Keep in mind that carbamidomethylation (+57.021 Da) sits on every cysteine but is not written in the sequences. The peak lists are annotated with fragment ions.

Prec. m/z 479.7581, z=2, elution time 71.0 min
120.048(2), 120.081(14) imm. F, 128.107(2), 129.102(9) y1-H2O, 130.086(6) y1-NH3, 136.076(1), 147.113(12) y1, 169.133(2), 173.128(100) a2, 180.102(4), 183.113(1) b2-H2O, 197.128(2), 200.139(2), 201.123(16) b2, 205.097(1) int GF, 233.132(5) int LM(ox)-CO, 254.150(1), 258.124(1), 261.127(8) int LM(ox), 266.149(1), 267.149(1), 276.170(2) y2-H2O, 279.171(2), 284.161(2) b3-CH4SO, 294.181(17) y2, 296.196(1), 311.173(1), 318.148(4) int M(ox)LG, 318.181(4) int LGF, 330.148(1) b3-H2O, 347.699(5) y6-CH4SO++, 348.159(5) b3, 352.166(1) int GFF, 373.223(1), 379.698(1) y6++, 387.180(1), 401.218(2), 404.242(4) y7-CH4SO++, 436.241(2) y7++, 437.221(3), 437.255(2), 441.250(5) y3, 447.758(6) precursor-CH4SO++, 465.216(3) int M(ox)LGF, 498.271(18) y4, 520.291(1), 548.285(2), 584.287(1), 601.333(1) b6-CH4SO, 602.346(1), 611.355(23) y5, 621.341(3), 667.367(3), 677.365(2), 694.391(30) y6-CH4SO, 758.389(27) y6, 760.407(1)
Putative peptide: SLM(ox)LGFFK
Probability: 99%
PTMs: oxidation on M3; Error: +2.4 ppm; Cleavages seen: 7 of 7; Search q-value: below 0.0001; Taxon: Entamoeba histolytica; Order not shown by the fragments: none

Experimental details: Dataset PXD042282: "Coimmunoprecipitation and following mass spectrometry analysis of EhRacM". The sample was prepared from Entamoeba histolytica HM-1:IMSS. The sample: strain: HM-1:IMSS; material: trophozoites; genotype: HA-EhRacM overexpression; treatment: DSP crosslinking; medium: BIS medium; extract: anti-HA co-immunoprecipitation eluate. Cleavage enzyme: trypsin. Source instrument: Orbitrap Fusion Lumos.